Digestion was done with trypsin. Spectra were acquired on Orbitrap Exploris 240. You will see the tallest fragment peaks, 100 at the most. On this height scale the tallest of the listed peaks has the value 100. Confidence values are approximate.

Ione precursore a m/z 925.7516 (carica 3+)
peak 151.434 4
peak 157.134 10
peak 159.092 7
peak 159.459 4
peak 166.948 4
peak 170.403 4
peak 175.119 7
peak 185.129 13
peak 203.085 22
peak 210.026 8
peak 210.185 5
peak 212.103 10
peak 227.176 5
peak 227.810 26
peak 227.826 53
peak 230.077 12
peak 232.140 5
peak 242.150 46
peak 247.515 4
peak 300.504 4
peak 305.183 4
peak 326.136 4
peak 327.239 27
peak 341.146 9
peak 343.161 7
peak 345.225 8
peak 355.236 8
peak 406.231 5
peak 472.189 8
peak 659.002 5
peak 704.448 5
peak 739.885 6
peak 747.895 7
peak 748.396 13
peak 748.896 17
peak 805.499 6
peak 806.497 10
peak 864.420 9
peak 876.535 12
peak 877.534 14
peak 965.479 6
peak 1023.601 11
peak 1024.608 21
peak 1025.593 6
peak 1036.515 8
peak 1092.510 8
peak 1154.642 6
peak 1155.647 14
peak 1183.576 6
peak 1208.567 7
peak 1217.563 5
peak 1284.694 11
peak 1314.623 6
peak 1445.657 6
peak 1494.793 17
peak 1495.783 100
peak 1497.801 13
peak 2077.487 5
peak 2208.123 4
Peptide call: NDLSYAENFLYMMFATPADRDYK
Match confidence: fairly high, 90%
Modified residues: none | Share of listed intensity explained: 9% | Bonds covered: 8 of 22 | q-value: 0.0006 | Measured neutral mass: 2774.233 Da | Order not shown by the fragments: N1-D2, S4-Y11, P17-K23
Matched peaks: b2 at 230.08; b3-NH3 at 326.14; b3 at 343.16; y7 at 864.42; y8 at 965.48; y9 at 1036.52; y10 at 1183.58; y11 at 1314.62; y12 at 1445.66